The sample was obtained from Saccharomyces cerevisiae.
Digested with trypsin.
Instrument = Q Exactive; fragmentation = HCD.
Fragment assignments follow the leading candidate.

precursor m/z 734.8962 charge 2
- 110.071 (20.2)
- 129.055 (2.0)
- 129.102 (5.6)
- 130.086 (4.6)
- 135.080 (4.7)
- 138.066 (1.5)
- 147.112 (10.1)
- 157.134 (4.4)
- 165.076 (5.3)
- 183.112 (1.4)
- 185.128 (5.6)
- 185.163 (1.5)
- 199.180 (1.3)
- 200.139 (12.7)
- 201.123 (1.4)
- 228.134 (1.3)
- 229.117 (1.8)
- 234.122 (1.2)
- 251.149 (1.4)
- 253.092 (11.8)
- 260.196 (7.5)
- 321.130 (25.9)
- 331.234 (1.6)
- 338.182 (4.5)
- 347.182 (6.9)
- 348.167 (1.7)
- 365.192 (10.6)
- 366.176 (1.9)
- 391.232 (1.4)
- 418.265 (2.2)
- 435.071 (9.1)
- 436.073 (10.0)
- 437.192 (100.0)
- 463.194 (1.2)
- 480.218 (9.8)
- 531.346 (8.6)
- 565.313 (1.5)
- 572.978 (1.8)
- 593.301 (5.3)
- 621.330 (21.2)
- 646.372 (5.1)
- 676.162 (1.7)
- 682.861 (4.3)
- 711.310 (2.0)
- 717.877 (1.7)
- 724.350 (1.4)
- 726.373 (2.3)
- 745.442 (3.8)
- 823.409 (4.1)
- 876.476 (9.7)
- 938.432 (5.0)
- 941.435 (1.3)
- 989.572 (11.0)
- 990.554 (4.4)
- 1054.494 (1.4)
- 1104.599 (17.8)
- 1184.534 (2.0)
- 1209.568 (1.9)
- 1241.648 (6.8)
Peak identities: 147.112 [y1 +K], 260.196 [y2 +L], 331.234 [y3 +A], 418.265 [y4 +S], 531.346 [y5 +L], 646.372 [y6 +D], 745.442 [y7 +V], 876.476 [y8 +M], 989.572 [y9 +I], 1104.599 [y10 +D], 1241.648 [y11 +H], 621.330 [y11 2+], 228.134 [b2 +NL], 365.192 [b3 +H], 480.218 [b4 +D], 593.301 [b5 +I], 724.350 [b6 +M], 823.409 [b7 +V], 938.432 [b8 +D], 129.102 [y1-H2O], 130.086 [y1-NH3], 347.182 [b3-H2O], 348.167 [b3-NH3], 463.194 [b4-NH3], 200.139 [a2], 726.373 [p-NH3 2+], 157.134 [internal AL-CO], 183.112 [internal LS-H2O], 185.128 [internal AL], 201.123 [internal LS], 229.117 [internal DI], 251.149 [internal LH], 253.092 [internal HD], 366.176 [internal LHD], 110.071 [immonium H]
Best hit: NLHDIMVDLSALK
Assignment confidence: very strong
Formula: C64H109N17O20S
Theoretical neutral mass: 1467.7755 Da
Backbone bonds with an ion: 11 of 12
Organism: Saccharomyces cerevisiae
Observed mass: 1467.778 Da
Residues whose order the peaks leave open: N1-L2